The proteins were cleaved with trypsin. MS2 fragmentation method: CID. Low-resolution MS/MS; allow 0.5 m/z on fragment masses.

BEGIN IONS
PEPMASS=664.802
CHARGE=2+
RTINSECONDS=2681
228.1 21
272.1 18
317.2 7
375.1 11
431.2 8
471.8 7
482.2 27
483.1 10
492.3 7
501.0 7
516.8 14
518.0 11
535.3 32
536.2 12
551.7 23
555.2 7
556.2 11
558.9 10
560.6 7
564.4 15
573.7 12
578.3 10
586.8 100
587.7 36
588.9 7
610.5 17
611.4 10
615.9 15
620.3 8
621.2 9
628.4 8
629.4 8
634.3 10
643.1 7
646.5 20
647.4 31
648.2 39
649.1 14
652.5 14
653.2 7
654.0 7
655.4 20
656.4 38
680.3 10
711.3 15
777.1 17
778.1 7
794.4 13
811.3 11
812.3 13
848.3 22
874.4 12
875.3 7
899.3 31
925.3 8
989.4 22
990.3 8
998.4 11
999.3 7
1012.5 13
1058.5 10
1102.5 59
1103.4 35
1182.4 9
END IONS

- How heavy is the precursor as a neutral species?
  Multiplying (m/z − 1.00728) by 2 gives a neutral mass of 1327.589 Da.

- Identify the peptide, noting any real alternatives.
  1. GVC(+57.02)SNYLC(+57.02)DLK (99%)

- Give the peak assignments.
  375.1 y3+
535.3 y4+
648.2 y5+
811.3 y6+
925.3 y7+
1012.5 y8+
586.8 y9++
317.2 b3+
794.4 b7+
1182.4 b10+
653.2 a6+
536.2 y4+ iso1
649.1 y5+ iso1